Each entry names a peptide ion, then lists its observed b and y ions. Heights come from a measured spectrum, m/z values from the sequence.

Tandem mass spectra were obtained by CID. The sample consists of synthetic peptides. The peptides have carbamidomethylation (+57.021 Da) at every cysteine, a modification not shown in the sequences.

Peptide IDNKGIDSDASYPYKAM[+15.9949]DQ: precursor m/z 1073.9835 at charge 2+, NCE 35
mz: 343.161, abundance: 1, ion: b(3)
mz: 409.139, abundance: 1, ion: y(3)
mz: 471.256, abundance: 3, ion: b(4)
mz: 480.176, abundance: 1, ion: y(4)
mz: 515.246, abundance: 1, ion: b(10)^2+
mz: 528.278, abundance: 5, ion: b(5)
mz: 558.762, abundance: 1, ion: b(11)^2+
mz: 595.263, abundance: 1, ion: y(10)^2+
mz: 608.271, abundance: 6, ion: y(5)
mz: 640.294, abundance: 1, ion: b(12)^2+
mz: 641.362, abundance: 4, ion: b(6)
mz: 756.389, abundance: 25, ion: b(7)
mz: 770.352, abundance: 1, ion: b(14)^2+
mz: 771.334, abundance: 2, ion: y(6)
mz: 810.348, abundance: 1, ion: y(14)^2+
mz: 834.399, abundance: 1, ion: b(15)^2+
mz: 843.421, abundance: 2, ion: b(8)
mz: 868.387, abundance: 40, ion: y(7)
mz: 902.907, abundance: 10, ion: y(16)^2+
mz: 943.435, abundance: 6, ion: b(17)^2+
mz: 958.448, abundance: 16, ion: b(9)
mz: 959.928, abundance: 100, ion: y(17)^2+
mz: 1000.949, abundance: 69, ion: b(18)^2+
mz: 1017.441, abundance: 8, ion: y(18)^2+
mz: 1029.485, abundance: 5, ion: b(10)
mz: 1031.450, abundance: 9, ion: y(8)
mz: 1116.517, abundance: 5, ion: b(11)
mz: 1118.482, abundance: 6, ion: y(9)
mz: 1189.519, abundance: 19, ion: y(10)
mz: 1279.580, abundance: 29, ion: b(12)
mz: 1304.546, abundance: 3, ion: y(11)
mz: 1376.633, abundance: 1, ion: b(13)
mz: 1391.578, abundance: 25, ion: y(12)
mz: 1506.605, abundance: 7, ion: y(13)
mz: 1539.696, abundance: 4, ion: b(14)
mz: 1619.689, abundance: 1, ion: y(14)
mz: 1667.791, abundance: 4, ion: b(15)
mz: 1676.711, abundance: 7, ion: y(15)
mz: 1738.828, abundance: 2, ion: b(16)
mz: 1885.864, abundance: 1, ion: b(17)

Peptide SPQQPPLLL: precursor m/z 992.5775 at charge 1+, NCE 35
mz: 313.151, abundance: 1, ion: b(3)
mz: 358.270, abundance: 1, ion: y(3)
mz: 441.209, abundance: 3, ion: b(4)
mz: 455.323, abundance: 3, ion: y(4)
mz: 538.262, abundance: 2, ion: b(5)
mz: 552.376, abundance: 100, ion: y(5)
mz: 635.315, abundance: 1, ion: b(6)
mz: 680.434, abundance: 4, ion: y(6)
mz: 748.399, abundance: 10, ion: b(7)
mz: 808.493, abundance: 6, ion: y(7)
mz: 861.483, abundance: 43, ion: b(8)
mz: 905.545, abundance: 1, ion: y(8)

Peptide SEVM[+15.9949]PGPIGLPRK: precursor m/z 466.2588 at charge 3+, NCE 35
mz: 147.113, abundance: 1, ion: y(1)
mz: 152.111, abundance: 1, ion: y(2)^2+
mz: 200.637, abundance: 1, ion: y(3)^2+
mz: 217.082, abundance: 19, ion: b(2)
mz: 257.179, abundance: 1, ion: y(4)^2+
mz: 285.690, abundance: 2, ion: y(5)^2+
mz: 303.214, abundance: 1, ion: y(2)
mz: 316.150, abundance: 7, ion: b(3)
mz: 342.232, abundance: 1, ion: y(6)^2+
mz: 390.758, abundance: 11, ion: y(7)^2+
mz: 400.267, abundance: 5, ion: y(3)
mz: 419.269, abundance: 6, ion: y(8)^2+
mz: 467.795, abundance: 1, ion: y(9)^2+
mz: 513.351, abundance: 2, ion: y(4)
mz: 541.313, abundance: 40, ion: y(10)^2+
mz: 560.238, abundance: 2, ion: b(5)
mz: 570.372, abundance: 9, ion: y(5)
mz: 590.847, abundance: 100, ion: y(11)^2+
mz: 617.260, abundance: 1, ion: b(6)
mz: 625.832, abundance: 1, ion: b(12)^2+
mz: 655.368, abundance: 2, ion: y(12)^2+
mz: 683.456, abundance: 1, ion: y(6)
mz: 714.313, abundance: 1, ion: b(7)
mz: 780.509, abundance: 1, ion: y(7)
mz: 827.397, abundance: 1, ion: b(8)
mz: 837.531, abundance: 1, ion: y(8)
mz: 884.418, abundance: 1, ion: b(9)
mz: 934.583, abundance: 2, ion: y(9)
mz: 997.502, abundance: 1, ion: b(10)

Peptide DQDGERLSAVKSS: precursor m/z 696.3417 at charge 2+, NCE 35
mz: 244.093, abundance: 1, ion: b(2)
mz: 321.177, abundance: 12, ion: y(3)
mz: 351.146, abundance: 1, ion: b(6)^2+
mz: 359.120, abundance: 2, ion: b(3)
mz: 407.688, abundance: 1, ion: b(7)^2+
mz: 416.141, abundance: 1, ion: b(4)
mz: 420.245, abundance: 3, ion: y(4)
mz: 424.253, abundance: 1, ion: y(8)^2+
mz: 451.204, abundance: 1, ion: b(8)^2+
mz: 486.723, abundance: 3, ion: b(9)^2+
mz: 491.282, abundance: 2, ion: y(5)
mz: 517.285, abundance: 23, ion: y(10)^2+
mz: 536.257, abundance: 3, ion: b(10)^2+
mz: 545.184, abundance: 1, ion: b(5)
mz: 574.799, abundance: 3, ion: y(11)^2+
mz: 578.314, abundance: 3, ion: y(6)
mz: 600.304, abundance: 4, ion: b(11)^2+
mz: 638.828, abundance: 47, ion: y(12)^2+
mz: 643.820, abundance: 74, ion: b(12)^2+
mz: 701.285, abundance: 1, ion: b(6)
mz: 814.369, abundance: 6, ion: b(7)
mz: 847.500, abundance: 5, ion: y(8)
mz: 901.401, abundance: 7, ion: b(8)
mz: 972.438, abundance: 22, ion: b(9)
mz: 976.542, abundance: 1, ion: y(9)
mz: 1033.564, abundance: 5, ion: y(10)
mz: 1071.506, abundance: 100, ion: b(10)
mz: 1148.591, abundance: 3, ion: y(11)
mz: 1199.601, abundance: 8, ion: b(11)

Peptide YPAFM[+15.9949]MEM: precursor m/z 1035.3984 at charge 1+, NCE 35
mz: 332.160, abundance: 3, ion: b(3)
mz: 410.141, abundance: 4, ion: y(3)
mz: 479.229, abundance: 17, ion: b(4)
mz: 557.177, abundance: 9, ion: y(4)
mz: 626.264, abundance: 33, ion: b(5)
mz: 704.245, abundance: 15, ion: y(5)
mz: 757.305, abundance: 42, ion: b(6)
mz: 775.282, abundance: 3, ion: y(6)
mz: 872.335, abundance: 21, ion: y(7)
mz: 886.347, abundance: 100, ion: b(7)

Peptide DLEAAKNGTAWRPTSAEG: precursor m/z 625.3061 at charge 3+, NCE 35
mz: 205.082, abundance: 3, ion: y(2)
mz: 229.118, abundance: 6, ion: b(2)
mz: 276.119, abundance: 2, ion: y(3)
mz: 358.161, abundance: 5, ion: b(3)
mz: 359.180, abundance: 2, ion: y(7)^2+
mz: 363.151, abundance: 5, ion: y(4)
mz: 400.201, abundance: 3, ion: b(8)^2+
mz: 429.198, abundance: 6, ion: b(4)
mz: 450.725, abundance: 11, ion: b(9)^2+
mz: 452.220, abundance: 7, ion: y(8)^2+
mz: 464.199, abundance: 4, ion: y(5)
mz: 486.243, abundance: 20, ion: b(10)^2+
mz: 487.738, abundance: 9, ion: y(9)^2+
mz: 500.235, abundance: 6, ion: b(5)
mz: 538.262, abundance: 5, ion: y(10)^2+
mz: 561.251, abundance: 25, ion: y(6)
mz: 579.283, abundance: 24, ion: b(11)^2+
mz: 657.333, abundance: 48, ion: b(12)^2+
mz: 687.842, abundance: 6, ion: y(13)^2+
mz: 717.353, abundance: 13, ion: y(7)
mz: 742.373, abundance: 5, ion: b(7)
mz: 756.384, abundance: 19, ion: b(14)^2+
mz: 758.879, abundance: 11, ion: y(15)^2+
mz: 799.900, abundance: 12, ion: b(15)^2+
mz: 823.400, abundance: 33, ion: y(16)^2+
mz: 835.418, abundance: 100, ion: b(16)^2+
mz: 899.940, abundance: 9, ion: b(17)^2+
mz: 900.442, abundance: 19, ion: b(9)
mz: 903.432, abundance: 9, ion: y(8)
mz: 971.479, abundance: 4, ion: b(10)
mz: 974.469, abundance: 3, ion: y(9)
mz: 1075.517, abundance: 1, ion: y(10)
mz: 1157.559, abundance: 1, ion: b(11)
mz: 1313.660, abundance: 1, ion: b(12)
mz: 1374.676, abundance: 1, ion: y(13)

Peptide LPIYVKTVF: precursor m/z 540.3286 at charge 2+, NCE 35
mz: 166.086, abundance: 5, ion: y(1)
mz: 211.144, abundance: 12, ion: b(2)
mz: 265.155, abundance: 2, ion: y(2)
mz: 324.228, abundance: 8, ion: b(3)
mz: 366.202, abundance: 1, ion: y(3)
mz: 378.718, abundance: 1, ion: y(6)^2+
mz: 408.255, abundance: 1, ion: b(7)^2+
mz: 435.260, abundance: 11, ion: y(7)^2+
mz: 457.789, abundance: 10, ion: b(8)^2+
mz: 483.787, abundance: 100, ion: y(8)^2+
mz: 487.292, abundance: 6, ion: b(4)
mz: 494.297, abundance: 8, ion: y(4)
mz: 586.360, abundance: 10, ion: b(5)
mz: 593.366, abundance: 18, ion: y(5)
mz: 714.455, abundance: 6, ion: b(6)
mz: 756.429, abundance: 32, ion: y(6)
mz: 815.503, abundance: 2, ion: b(7)
mz: 869.513, abundance: 25, ion: y(7)
mz: 914.571, abundance: 14, ion: b(8)
mz: 966.566, abundance: 4, ion: y(8)

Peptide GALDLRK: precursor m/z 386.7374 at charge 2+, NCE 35
mz: 129.066, abundance: 6, ion: b(2)
mz: 147.113, abundance: 4, ion: y(1)
mz: 242.150, abundance: 8, ion: b(3)
mz: 266.166, abundance: 3, ion: y(4)^2+
mz: 303.214, abundance: 4, ion: y(2)
mz: 322.708, abundance: 100, ion: y(5)^2+
mz: 357.177, abundance: 10, ion: b(4)
mz: 358.227, abundance: 14, ion: y(6)^2+
mz: 416.298, abundance: 37, ion: y(3)
mz: 470.261, abundance: 1, ion: b(5)
mz: 531.325, abundance: 93, ion: y(4)
mz: 626.362, abundance: 14, ion: b(6)
mz: 644.409, abundance: 31, ion: y(5)
mz: 715.446, abundance: 1, ion: y(6)

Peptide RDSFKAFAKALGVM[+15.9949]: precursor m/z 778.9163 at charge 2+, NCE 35
mz: 265.122, abundance: 2, ion: y(2)
mz: 272.135, abundance: 2, ion: b(2)
mz: 322.143, abundance: 1, ion: y(3)
mz: 353.202, abundance: 1, ion: y(7)^2+
mz: 359.167, abundance: 1, ion: b(3)
mz: 435.227, abundance: 4, ion: y(4)
mz: 462.240, abundance: 1, ion: b(8)^2+
mz: 462.255, abundance: 1, ion: y(9)^2+
mz: 506.236, abundance: 5, ion: b(4)
mz: 506.264, abundance: 5, ion: y(5)
mz: 526.288, abundance: 5, ion: b(9)^2+
mz: 526.302, abundance: 5, ion: y(10)^2+
mz: 561.806, abundance: 4, ion: b(10)^2+
mz: 618.348, abundance: 23, ion: b(11)^2+
mz: 634.331, abundance: 13, ion: b(5)
mz: 634.359, abundance: 13, ion: y(6)
mz: 643.352, abundance: 1, ion: y(12)^2+
mz: 646.859, abundance: 16, ion: b(12)^2+
mz: 696.393, abundance: 100, ion: b(13)^2+
mz: 705.368, abundance: 15, ion: b(6)
mz: 705.396, abundance: 15, ion: y(7)
mz: 852.436, abundance: 11, ion: b(7)
mz: 852.465, abundance: 11, ion: y(8)
mz: 923.473, abundance: 13, ion: b(8)
mz: 923.502, abundance: 13, ion: y(9)
mz: 1051.568, abundance: 18, ion: b(9)
mz: 1051.597, abundance: 18, ion: y(10)
mz: 1122.605, abundance: 10, ion: b(10)
mz: 1198.665, abundance: 1, ion: y(11)
mz: 1235.690, abundance: 8, ion: b(11)
mz: 1285.697, abundance: 3, ion: y(12)
mz: 1292.711, abundance: 5, ion: b(12)
mz: 1391.779, abundance: 2, ion: b(13)
mz: 1400.724, abundance: 1, ion: y(13)

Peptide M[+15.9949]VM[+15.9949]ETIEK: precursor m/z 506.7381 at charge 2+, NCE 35
mz: 147.113, abundance: 3, ion: y(1)
mz: 247.111, abundance: 20, ion: b(2)
mz: 276.155, abundance: 11, ion: y(2)
mz: 383.686, abundance: 3, ion: y(6)^2+
mz: 389.239, abundance: 8, ion: y(3)
mz: 394.146, abundance: 11, ion: b(3)
mz: 433.220, abundance: 5, ion: y(7)^2+
mz: 490.287, abundance: 11, ion: y(4)
mz: 523.189, abundance: 5, ion: b(4)
mz: 619.330, abundance: 26, ion: y(5)
mz: 624.237, abundance: 4, ion: b(5)
mz: 737.321, abundance: 5, ion: b(6)
mz: 766.365, abundance: 100, ion: y(6)
mz: 865.434, abundance: 9, ion: y(7)
mz: 866.363, abundance: 15, ion: b(7)

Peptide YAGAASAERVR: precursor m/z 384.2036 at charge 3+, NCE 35
mz: 175.119, abundance: 1, ion: y(1)
mz: 215.648, abundance: 1, ion: y(3)^2+
mz: 235.108, abundance: 14, ion: b(2)
mz: 280.169, abundance: 1, ion: y(4)^2+
mz: 292.129, abundance: 1, ion: b(3)
mz: 315.688, abundance: 1, ion: y(5)^2+
mz: 359.204, abundance: 2, ion: y(6)^2+
mz: 363.166, abundance: 3, ion: b(4)
mz: 394.722, abundance: 4, ion: y(7)^2+
mz: 430.241, abundance: 5, ion: y(8)^2+
mz: 430.288, abundance: 5, ion: y(3)
mz: 434.203, abundance: 1, ion: b(5)
mz: 439.212, abundance: 1, ion: b(9)^2+
mz: 458.752, abundance: 100, ion: y(9)^2+
mz: 494.270, abundance: 30, ion: y(10)^2+
mz: 521.235, abundance: 1, ion: b(6)
mz: 559.331, abundance: 1, ion: y(4)
mz: 592.273, abundance: 1, ion: b(7)
mz: 717.400, abundance: 1, ion: y(6)
mz: 788.437, abundance: 1, ion: y(7)

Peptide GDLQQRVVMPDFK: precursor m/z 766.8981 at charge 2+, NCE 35
mz: 286.140, abundance: 1, ion: b(3)
mz: 294.181, abundance: 49, ion: y(2)
mz: 349.683, abundance: 1, ion: b(6)^2+
mz: 368.689, abundance: 1, ion: y(6)^2+
mz: 399.217, abundance: 1, ion: b(7)^2+
mz: 409.208, abundance: 3, ion: y(3)
mz: 414.198, abundance: 1, ion: b(4)
mz: 448.751, abundance: 1, ion: b(8)^2+
mz: 506.261, abundance: 46, ion: y(4)
mz: 514.271, abundance: 1, ion: b(9)^2+
mz: 542.257, abundance: 1, ion: b(5)
mz: 560.303, abundance: 1, ion: y(9)^2+
mz: 562.798, abundance: 1, ion: b(10)^2+
mz: 620.311, abundance: 2, ion: b(11)^2+
mz: 637.301, abundance: 21, ion: y(5)
mz: 680.874, abundance: 100, ion: y(11)^2+
mz: 693.845, abundance: 3, ion: b(12)^2+
mz: 698.358, abundance: 5, ion: b(6)
mz: 736.370, abundance: 9, ion: y(6)
mz: 738.387, abundance: 3, ion: y(12)^2+
mz: 797.426, abundance: 5, ion: b(7)
mz: 835.438, abundance: 3, ion: y(7)
mz: 896.495, abundance: 31, ion: b(8)
mz: 991.539, abundance: 3, ion: y(8)
mz: 1027.535, abundance: 87, ion: b(9)
mz: 1119.598, abundance: 2, ion: y(9)
mz: 1124.588, abundance: 1, ion: b(10)
mz: 1239.615, abundance: 87, ion: b(11)
mz: 1247.656, abundance: 1, ion: y(10)
mz: 1386.683, abundance: 8, ion: b(12)

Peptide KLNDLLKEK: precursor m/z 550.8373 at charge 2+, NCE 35
mz: 236.132, abundance: 1, ion: b(4)^2+
mz: 242.186, abundance: 12, ion: b(2)
mz: 259.171, abundance: 4, ion: y(4)^2+
mz: 276.155, abundance: 16, ion: y(2)
mz: 349.216, abundance: 1, ion: b(6)^2+
mz: 356.229, abundance: 3, ion: b(3)
mz: 373.226, abundance: 1, ion: y(6)^2+
mz: 404.250, abundance: 17, ion: y(3)
mz: 413.263, abundance: 1, ion: b(7)^2+
mz: 430.248, abundance: 3, ion: y(7)^2+
mz: 471.256, abundance: 41, ion: b(4)
mz: 477.785, abundance: 24, ion: b(8)^2+
mz: 486.790, abundance: 83, ion: y(8)^2+
mz: 517.334, abundance: 15, ion: y(4)
mz: 584.340, abundance: 10, ion: b(5)
mz: 630.419, abundance: 44, ion: y(5)
mz: 697.424, abundance: 33, ion: b(6)
mz: 745.445, abundance: 13, ion: y(6)
mz: 825.519, abundance: 37, ion: b(7)
mz: 859.488, abundance: 71, ion: y(7)
mz: 954.562, abundance: 47, ion: b(8)
mz: 972.572, abundance: 100, ion: y(8)